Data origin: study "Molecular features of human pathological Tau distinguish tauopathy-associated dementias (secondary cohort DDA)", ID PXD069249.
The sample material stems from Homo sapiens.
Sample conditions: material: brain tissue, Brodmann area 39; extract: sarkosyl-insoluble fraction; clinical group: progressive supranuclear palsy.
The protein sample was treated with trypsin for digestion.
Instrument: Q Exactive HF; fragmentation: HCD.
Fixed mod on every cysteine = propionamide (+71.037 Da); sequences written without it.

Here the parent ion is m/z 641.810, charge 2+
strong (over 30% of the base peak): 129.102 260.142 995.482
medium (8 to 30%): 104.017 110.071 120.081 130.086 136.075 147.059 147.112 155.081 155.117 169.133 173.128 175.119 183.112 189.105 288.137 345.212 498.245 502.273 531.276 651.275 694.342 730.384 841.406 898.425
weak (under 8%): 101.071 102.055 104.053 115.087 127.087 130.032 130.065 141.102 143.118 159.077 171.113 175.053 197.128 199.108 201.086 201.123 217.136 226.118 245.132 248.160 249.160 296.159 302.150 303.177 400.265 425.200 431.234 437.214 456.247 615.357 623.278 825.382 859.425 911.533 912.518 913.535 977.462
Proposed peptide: CLPGFYGEPTK - 0.99
Theoretical neutral mass: 1281.6064 Da
Intensity explained: 63%
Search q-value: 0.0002
Observed mass: 1281.605 Da
Annotation: 260.14 = a2, 995.48 = y9, 129.10 = y1-H2O, 345.21 = y3, 136.08 = immonium Y, 498.25 = y9 2+, 147.06 = a1, 651.28 = PGFYGE internal, 147.11 = y1, 120.08 = immonium F, 155.08 = PG internal, 898.43 = y8, 288.14 = b2, 694.34 = y6, 841.41 = y7, 130.09 = y1-NH3, 531.28 = y5, 102.06 = immonium E, 302.15 = PGF internal, 127.09 = PG-CO internal, 248.16 = y2, 171.11 = PT-CO internal, 199.11 = PT internal, 456.25 = y4-H2O, 977.46 = y9-H2O